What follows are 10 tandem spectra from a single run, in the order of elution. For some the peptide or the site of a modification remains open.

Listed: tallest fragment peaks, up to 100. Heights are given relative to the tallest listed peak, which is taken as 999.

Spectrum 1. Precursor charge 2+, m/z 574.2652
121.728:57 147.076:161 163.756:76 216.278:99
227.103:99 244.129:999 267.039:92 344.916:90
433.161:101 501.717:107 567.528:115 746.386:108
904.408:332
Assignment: GQTSSASVDAPQ - 60%; else none of these - 40%
Assigned peaks:
- 147.076: y(1)
- 244.129: y(2)
- 904.408: b(10)
- 227.103: y(2)-NH3

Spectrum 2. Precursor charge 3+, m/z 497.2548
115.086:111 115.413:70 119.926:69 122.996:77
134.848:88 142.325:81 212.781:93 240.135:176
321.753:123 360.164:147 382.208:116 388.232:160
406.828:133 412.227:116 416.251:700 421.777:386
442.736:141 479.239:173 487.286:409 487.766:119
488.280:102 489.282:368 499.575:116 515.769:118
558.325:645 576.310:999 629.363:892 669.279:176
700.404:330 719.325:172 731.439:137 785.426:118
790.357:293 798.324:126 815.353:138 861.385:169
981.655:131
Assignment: EKTDSSAAAAAAPATK - 90%
Assigned peaks:
- 416.251: y(4)
- 487.286: y(5)
- 558.325: y(6)
- 629.363: y(7)
- 700.404: y(8)
- 719.325: b(7)
- 360.164: b(7) 2+
- 790.357: b(8)
- 861.385: b(9)
- 240.135: b(2)-H2O

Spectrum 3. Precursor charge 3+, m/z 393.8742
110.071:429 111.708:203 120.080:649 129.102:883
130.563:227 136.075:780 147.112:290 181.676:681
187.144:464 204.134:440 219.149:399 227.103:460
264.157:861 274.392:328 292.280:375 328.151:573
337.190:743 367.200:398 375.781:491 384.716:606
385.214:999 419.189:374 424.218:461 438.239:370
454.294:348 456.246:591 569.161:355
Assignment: KPETPTTGYGK picked at isotope +1 - 99%
Assigned peaks:
- 147.112: y(1)
- 204.134: y(2)
- 367.200: y(3)
- 424.218: y(4)
- 456.246: b(4)
- 129.102: y(1)-H2O
- 337.190: b(3)-H2O
- 438.239: b(4)-H2O
- 328.151: internal PET
- 136.075: imm. Y

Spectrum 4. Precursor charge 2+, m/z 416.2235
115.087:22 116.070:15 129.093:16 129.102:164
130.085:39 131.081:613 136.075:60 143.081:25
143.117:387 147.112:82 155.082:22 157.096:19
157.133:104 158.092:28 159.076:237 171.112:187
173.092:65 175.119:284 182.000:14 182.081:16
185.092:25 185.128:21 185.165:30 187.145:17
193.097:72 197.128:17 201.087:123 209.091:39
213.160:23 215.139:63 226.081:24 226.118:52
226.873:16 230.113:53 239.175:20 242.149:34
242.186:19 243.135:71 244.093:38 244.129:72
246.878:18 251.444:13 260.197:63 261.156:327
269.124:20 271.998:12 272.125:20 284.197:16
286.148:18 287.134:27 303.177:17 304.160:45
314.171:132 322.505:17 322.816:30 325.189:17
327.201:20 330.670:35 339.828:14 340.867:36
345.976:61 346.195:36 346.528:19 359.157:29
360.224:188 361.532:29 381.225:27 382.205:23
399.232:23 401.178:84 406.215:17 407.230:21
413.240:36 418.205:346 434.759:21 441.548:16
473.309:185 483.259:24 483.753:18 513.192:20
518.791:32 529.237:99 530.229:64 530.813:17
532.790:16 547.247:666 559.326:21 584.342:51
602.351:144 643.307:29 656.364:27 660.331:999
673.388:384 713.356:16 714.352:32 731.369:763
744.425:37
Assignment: GLLENER picked at isotope +1 - 98%
Assigned peaks:
- 175.119: y(1)
- 304.160: y(2)
- 418.205: y(3)
- 547.247: y(4)
- 660.331: y(5)
- 330.670: y(5) 2+
- 171.112: b(2)
- 284.197: b(3)
- 413.240: b(4)
- 158.092: y(1)-NH3
- 286.148: y(2)-H2O
- 287.134: y(2)-NH3
- 401.178: y(3)-NH3
- 529.237: y(4)-H2O
- 643.307: y(5)-NH3
- 143.117: a(2)

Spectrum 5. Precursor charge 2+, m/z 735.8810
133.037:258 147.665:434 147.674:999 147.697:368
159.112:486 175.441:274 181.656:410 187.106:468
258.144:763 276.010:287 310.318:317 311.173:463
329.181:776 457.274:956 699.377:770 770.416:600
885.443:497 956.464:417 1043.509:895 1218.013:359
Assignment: SVAAVSADAGGGAPAAAK - 99%
Assigned peaks:
- 457.274: y(5)
- 699.377: y(9)
- 770.416: y(10)
- 885.443: y(11)
- 956.464: y(12)
- 1043.509: y(13)
- 187.106: b(2)
- 258.144: b(3)
- 329.181: b(4)
- 311.173: b(4)-H2O
- 159.112: a(2)

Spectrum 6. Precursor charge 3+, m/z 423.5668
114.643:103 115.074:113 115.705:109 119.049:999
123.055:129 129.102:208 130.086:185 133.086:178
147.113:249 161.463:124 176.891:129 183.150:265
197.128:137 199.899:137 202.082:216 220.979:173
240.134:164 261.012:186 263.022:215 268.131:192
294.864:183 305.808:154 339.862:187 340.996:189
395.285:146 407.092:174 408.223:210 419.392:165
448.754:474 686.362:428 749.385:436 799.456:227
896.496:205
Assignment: NSGLPLGHTMLK picked at isotope +1 - 90%
Assigned peaks:
- 147.113: y(1)
- 686.362: y(6)
- 799.456: y(7)
- 896.496: y(8)
- 448.754: y(8) 2+
- 202.082: b(2)
- 129.102: y(1)-H2O
- 130.086: y(1)-NH3

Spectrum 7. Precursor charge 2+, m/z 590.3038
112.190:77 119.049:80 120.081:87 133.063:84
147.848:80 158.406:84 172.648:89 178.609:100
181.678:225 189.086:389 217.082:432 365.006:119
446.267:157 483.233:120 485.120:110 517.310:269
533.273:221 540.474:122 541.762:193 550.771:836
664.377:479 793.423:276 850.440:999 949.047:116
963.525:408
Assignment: SEIGQ[Deamidated]FAATVR - 99%
Assigned peaks:
- 446.267: y(4)
- 517.310: y(5)
- 664.377: y(6)
- 793.423: y(7)
- 850.440: y(8)
- 963.525: y(9)
- 217.082: b(2)
- 189.086: a(2)
- 120.081: imm. F

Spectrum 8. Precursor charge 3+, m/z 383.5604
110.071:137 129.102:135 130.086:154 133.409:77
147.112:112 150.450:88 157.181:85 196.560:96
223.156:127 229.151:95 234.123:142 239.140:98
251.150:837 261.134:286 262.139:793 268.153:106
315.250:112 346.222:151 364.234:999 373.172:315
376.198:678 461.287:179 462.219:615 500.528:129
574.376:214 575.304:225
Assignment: LHLPLLAEDK - 99%
Assigned peaks:
- 147.112: y(1)
- 262.139: y(2)
- 462.219: y(4)
- 575.304: y(5)
- 251.150: b(2)
- 364.234: b(3)
- 461.287: b(4)
- 574.376: b(5)
- 129.102: y(1)-H2O
- 130.086: y(1)-NH3
- 373.172: y(3)-H2O
- 346.222: b(3)-H2O
- 223.156: a(2)
- 110.071: imm. H

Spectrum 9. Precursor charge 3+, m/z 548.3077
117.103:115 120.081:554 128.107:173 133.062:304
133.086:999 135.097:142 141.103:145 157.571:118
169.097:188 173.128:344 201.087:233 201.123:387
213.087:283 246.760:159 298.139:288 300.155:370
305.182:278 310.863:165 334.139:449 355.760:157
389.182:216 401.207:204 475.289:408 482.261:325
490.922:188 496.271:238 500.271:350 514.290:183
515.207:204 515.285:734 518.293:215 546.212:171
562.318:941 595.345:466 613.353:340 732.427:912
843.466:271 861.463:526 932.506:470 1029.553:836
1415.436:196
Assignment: unidentified

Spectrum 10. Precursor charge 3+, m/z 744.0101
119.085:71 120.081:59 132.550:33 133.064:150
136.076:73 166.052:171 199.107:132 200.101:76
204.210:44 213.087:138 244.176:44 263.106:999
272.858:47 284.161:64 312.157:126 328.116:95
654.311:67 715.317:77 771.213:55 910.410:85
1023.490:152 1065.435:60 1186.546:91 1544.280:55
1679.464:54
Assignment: AQEEMAHLLYGADPDVVQPM[Oxidation] - 90%
Assigned peaks:
- 166.052: y(1)
- 263.106: y(2)
- 200.101: b(2)
- 910.410: b(8)
- 1023.490: b(9)
- 1186.546: b(10)
- 715.317: b(13) 2+
- 199.107: y(2)-CH4SO
- 213.087: internal DP
- 136.076: imm. Y

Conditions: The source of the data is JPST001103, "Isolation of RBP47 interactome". Sample source (organism): Arabidopsis thaliana. Sample details: material: leaf; extract: anti-GFP immunoprecipitate, on-bead tryptic digest. The peptides come from proteins digested with trypsin. Spectra from LTQ Orbitrap.